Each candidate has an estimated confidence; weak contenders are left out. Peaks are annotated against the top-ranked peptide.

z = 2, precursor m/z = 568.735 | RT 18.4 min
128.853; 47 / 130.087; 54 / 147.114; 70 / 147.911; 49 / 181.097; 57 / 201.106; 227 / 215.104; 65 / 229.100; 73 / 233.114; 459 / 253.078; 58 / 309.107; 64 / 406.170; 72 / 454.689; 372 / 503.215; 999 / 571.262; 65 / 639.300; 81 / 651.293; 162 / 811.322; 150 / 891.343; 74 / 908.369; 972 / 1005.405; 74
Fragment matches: 651.293 y6, 811.322 y7 +C[+57.0215], 406.170 y7 2+, 908.369 y8 +P, 454.689 y8 2+, 1005.405 y9 +P, 503.215 y9 2+, 229.100 b2 +MP, 891.343 y8-NH3, 201.106 a2
Leading candidate: MPPC[+57.0215]GTSAC[+57.0215]R
Assignment confidence: 85%
Modified residues: carbamidomethylation on C4 and carbamidomethylation on C9
Molecular formula: C43H73N15O15S3
Theoretical neutral mass: 1135.4573 Da
Neutral mass: 1135.455 Da
Stretches of unproven order: G5-R10

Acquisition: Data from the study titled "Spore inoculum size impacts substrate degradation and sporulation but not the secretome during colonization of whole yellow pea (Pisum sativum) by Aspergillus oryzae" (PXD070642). Organisms in this study: Lathyrus oleraceus and Aspergillus oryzae RIB40. The sample: material: aqueous extract of colonized pea; time: 7 days; medium: whole yellow pea (solid-state fermentation). Digest: trypsin. Run on Orbitrap Exploris 480.